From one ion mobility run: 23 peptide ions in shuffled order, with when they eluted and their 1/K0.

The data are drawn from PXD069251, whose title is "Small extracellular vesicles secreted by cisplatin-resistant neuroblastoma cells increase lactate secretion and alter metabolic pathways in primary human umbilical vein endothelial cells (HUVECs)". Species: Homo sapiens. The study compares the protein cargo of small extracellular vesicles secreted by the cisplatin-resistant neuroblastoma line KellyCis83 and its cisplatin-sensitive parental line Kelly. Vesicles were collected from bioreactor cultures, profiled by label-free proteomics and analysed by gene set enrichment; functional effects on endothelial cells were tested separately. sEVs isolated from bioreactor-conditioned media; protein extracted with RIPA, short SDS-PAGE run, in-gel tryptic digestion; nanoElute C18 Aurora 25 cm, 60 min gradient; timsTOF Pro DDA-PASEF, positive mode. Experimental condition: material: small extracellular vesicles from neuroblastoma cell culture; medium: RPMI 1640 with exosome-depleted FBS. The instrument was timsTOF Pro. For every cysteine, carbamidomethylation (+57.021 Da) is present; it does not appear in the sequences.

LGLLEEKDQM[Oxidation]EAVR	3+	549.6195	22.5	0.833
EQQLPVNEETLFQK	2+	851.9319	35.4	1.078
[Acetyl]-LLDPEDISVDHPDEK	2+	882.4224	37.5	1.128
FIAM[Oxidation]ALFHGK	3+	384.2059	27.5	0.737
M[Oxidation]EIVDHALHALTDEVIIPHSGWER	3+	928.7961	43.7	1.101
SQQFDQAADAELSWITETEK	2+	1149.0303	46.9	1.232
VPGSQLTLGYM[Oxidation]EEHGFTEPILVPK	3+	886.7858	42.1	1.070
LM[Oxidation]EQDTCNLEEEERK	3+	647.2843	14.7	0.869
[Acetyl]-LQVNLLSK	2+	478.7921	31.4	0.825
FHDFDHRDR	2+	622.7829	9.2	0.926
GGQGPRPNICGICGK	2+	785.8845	16.8	1.023
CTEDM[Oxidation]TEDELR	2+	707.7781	14.1	0.971
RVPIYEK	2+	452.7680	11.1	0.851
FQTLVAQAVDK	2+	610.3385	27.4	0.926
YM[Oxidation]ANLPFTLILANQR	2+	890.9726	50.8	1.099
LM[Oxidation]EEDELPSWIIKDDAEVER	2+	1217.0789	41.5	1.251
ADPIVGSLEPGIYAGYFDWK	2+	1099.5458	54.8	1.214
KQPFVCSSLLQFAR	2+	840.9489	37.4	1.109
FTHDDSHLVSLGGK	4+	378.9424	18.1	0.758
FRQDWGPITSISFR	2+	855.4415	40.0	1.076
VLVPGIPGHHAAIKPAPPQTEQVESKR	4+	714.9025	21.9	1.032
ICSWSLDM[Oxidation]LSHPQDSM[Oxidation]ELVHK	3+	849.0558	32.8	1.037
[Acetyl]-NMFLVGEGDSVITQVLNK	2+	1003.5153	54.3	1.172